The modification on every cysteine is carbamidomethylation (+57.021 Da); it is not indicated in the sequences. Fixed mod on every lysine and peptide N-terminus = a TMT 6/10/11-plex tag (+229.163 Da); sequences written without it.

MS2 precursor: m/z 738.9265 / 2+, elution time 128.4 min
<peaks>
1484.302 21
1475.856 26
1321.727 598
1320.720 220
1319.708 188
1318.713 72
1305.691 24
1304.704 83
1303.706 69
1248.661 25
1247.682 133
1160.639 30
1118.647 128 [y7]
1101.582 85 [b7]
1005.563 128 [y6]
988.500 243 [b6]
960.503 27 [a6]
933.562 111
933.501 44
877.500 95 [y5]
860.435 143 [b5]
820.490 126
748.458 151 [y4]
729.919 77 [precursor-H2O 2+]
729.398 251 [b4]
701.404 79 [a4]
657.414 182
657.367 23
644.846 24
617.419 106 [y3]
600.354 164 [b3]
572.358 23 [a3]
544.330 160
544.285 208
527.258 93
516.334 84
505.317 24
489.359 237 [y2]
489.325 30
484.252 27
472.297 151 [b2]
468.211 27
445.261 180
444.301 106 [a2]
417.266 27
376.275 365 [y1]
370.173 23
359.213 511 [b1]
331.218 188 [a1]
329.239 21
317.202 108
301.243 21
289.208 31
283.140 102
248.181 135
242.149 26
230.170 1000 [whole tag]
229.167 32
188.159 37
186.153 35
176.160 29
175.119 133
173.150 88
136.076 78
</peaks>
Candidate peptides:
- ELQEMQLK [uncertain, 50%]
- EIQEMQLK [uncertain, 50%]
Leucine and isoleucine cannot be told apart here.
Precursor neutral mass: 1475.838 Da

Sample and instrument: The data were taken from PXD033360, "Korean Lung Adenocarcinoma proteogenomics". Species: Homo sapiens. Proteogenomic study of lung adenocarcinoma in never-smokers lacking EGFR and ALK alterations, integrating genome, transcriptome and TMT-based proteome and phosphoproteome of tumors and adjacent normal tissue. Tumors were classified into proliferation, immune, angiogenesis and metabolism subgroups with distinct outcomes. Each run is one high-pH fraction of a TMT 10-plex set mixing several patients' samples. Sample conditions: material: lung tissue; clinical group: never-smoker lung adenocarcinoma without EGFR or ALK alteration; extract: tryptic peptides, high-pH reversed-phase fraction, global proteome; fraction: 10. The protease used was trypsin. Data were collected with HCD fragmentation on Q Exactive.